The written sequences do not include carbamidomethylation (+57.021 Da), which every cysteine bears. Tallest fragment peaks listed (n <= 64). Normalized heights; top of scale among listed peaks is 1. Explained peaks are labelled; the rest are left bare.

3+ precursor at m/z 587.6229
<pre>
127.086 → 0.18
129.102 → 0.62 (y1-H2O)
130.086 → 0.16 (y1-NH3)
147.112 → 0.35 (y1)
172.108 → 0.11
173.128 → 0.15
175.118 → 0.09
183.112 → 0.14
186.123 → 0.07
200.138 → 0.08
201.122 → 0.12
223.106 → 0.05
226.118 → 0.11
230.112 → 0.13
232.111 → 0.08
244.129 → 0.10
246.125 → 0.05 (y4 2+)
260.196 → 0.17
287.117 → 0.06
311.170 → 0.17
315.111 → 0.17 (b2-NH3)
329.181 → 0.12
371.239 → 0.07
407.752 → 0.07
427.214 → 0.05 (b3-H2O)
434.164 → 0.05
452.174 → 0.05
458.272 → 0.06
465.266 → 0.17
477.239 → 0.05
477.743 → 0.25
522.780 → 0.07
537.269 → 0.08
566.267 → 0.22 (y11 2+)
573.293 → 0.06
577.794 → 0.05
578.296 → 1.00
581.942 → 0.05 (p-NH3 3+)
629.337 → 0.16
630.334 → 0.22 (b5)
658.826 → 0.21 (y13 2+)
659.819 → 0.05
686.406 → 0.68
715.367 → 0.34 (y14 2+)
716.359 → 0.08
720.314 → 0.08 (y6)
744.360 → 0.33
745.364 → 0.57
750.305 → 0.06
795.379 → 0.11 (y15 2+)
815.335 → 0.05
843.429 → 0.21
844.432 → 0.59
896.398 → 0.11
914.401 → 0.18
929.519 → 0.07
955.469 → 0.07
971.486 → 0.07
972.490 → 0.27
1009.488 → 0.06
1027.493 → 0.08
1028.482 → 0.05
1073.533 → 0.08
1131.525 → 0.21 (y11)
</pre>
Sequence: K(+43.01)CIGKPGGSLDNSEQK
Assignment confidence: 30%
Other candidates: (+43.01)-KCIGKPGGSLDNSEQK, 10%
Precursor neutral mass: 1759.847 Da

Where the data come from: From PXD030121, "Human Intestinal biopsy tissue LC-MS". The sample was obtained from Homo sapiens. Conditions of this sample: material: colon biopsy tissue; clinical group: severe ulcerative colitis; treatment: none (no infliximab history). The protease here was trypsin. Acquired on Orbitrap Exploris 480 with HCD.